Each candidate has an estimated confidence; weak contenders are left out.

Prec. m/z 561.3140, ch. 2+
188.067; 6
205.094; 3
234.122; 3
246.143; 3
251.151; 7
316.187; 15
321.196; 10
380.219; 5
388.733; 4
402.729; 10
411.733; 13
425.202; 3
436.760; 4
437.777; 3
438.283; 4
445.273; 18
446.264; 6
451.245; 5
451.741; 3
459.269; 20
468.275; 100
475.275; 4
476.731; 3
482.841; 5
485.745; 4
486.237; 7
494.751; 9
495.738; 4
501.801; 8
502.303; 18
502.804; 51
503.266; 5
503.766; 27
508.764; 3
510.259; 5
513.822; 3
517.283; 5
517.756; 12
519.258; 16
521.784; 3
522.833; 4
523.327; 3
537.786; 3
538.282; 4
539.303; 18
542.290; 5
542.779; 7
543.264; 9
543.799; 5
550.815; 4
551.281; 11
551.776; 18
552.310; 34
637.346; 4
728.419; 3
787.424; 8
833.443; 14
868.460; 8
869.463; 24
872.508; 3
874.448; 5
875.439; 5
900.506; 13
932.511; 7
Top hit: ATVGRRYLW
Match probability: 99%
Chemical formula: C52H80N16O12
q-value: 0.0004
From protein: Lamina-associated polypeptide 2, isoform alpha (TMPO, P42166)
Order not shown by the fragments: A1-T2, V3-R5
What each peak is: 205.09 = y1+; 321.20 = b6++; 402.73 = b7++; 459.27 = b8++; 475.28 = y7++; 517.28 = y8-NH3++; 552.31 = p-H2O++; 637.35 = y4+; 787.42 = b7-NH3+; 833.44 = y6-NH3+; 900.51 = b8-NH3+; 932.51 = y7-NH3+

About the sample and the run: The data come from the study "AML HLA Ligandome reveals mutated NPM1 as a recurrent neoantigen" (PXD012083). Sample: Homo sapiens. Conditions of this sample: material: peripheral blood mononuclear cells; clinical group: acute myeloid leukemia; extract: HLA-bound peptides (immunoprecipitation). The peptides were measured without protease digestion. Precursors were fragmented using CID.